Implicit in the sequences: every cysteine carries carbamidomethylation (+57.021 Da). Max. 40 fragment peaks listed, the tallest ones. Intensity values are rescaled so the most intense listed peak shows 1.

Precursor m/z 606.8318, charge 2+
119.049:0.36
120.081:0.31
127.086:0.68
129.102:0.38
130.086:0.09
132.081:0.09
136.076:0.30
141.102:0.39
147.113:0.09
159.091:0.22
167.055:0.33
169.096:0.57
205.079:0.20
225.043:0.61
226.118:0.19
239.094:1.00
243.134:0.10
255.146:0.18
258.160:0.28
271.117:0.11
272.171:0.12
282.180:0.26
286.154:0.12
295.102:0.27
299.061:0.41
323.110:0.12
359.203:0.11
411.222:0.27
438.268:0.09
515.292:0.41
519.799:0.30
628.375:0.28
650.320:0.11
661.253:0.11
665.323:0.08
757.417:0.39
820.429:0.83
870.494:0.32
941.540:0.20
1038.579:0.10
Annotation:
- 272.17: y2 +PR
- 359.20: y3 +S
- 515.29: y5 +GV
- 628.38: y6 +L
- 757.42: y7 +Q(deam)
- 870.49: y8 +L
- 941.54: y9 +A
- 519.80: y10++ +P
- 255.15: y2-NH3
- 282.18: int(PAL)
- 411.22: int(PALQ(deam))
ID: SSPALQ(deam)LGVSPR
Confidence: 0.99
Next best: nothing close
Mods: deamidation on Q6 | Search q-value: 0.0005 | Neutral mass: 1211.649 Da | Order not shown by the fragments: G8-V9, P11-R12

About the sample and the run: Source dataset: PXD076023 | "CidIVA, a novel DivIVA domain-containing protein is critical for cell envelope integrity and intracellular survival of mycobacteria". Sample details: organism: Mycobacterium smegmatis; material: cell lysate immunoprecipitate; treatment: anti-FLAG pull-down; time: 12 h growth. Cleavage enzyme: trypsin. Which instrument and fragmentation? orbitrap and HCD.